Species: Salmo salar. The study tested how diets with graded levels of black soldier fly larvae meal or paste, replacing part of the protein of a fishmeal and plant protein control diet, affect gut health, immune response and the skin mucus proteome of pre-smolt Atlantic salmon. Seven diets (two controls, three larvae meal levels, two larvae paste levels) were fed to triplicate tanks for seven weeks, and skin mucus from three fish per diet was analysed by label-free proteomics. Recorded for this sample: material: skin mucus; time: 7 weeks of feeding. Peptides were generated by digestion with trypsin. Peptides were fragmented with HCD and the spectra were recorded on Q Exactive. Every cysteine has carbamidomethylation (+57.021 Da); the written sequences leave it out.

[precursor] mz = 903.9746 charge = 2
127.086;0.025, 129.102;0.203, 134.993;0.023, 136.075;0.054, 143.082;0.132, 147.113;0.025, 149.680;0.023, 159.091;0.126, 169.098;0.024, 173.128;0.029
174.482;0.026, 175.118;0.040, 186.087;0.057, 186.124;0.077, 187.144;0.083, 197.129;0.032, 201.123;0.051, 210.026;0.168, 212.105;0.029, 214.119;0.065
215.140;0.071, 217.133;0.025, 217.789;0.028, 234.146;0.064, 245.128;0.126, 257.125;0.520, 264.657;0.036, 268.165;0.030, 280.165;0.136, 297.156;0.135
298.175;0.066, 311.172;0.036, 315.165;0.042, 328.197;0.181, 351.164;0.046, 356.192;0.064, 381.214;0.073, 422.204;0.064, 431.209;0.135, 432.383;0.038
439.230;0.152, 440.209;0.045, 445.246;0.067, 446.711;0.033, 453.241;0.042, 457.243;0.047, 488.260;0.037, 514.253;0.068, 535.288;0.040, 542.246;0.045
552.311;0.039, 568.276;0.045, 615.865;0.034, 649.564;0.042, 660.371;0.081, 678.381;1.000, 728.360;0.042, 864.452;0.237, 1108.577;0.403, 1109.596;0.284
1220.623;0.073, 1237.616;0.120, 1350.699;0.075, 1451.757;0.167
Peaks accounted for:
y1-18	129.102
b2	143.082
y1	147.113
imm. W	159.091
VT-28 internal	173.128
AN internal	186.087
NV-28 internal	186.124
TI-28 internal	187.144
TI-18 internal	197.129
VT internal	201.123
NV internal	214.119
TI internal	215.140
PF-28 internal	217.133
y2	234.146
PF internal	245.128
b3	257.125
PSL-18 internal	280.165
NVT-18 internal	297.156
PSL internal	298.175
NVT internal	315.165
a4	328.197
b4	356.192
y3	381.214
PFW internal	431.209
b5-18	439.230
b5-17	440.209
PSLF internal	445.246
b5	457.243
b6-18	552.311
y6-18	660.371
y6	678.381
y7	864.452
y9	1108.577
y10	1237.616
y11	1350.699
y12	1451.757
Candidates:
#1 AANVTIEPFWPSLFSK	99%
Theoretical neutral mass: 1805.9352 Da; Mass error: -0.3 ppm; Share of listed intensity explained: 77%; Bonds covered: 11 of 15; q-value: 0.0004; Protein match: Large ribosomal subunit protein P1 (RLA1, B5DH20); Neutral mass: 1805.935 Da; Residues whose order the peaks leave open: P8-F9, P11-L13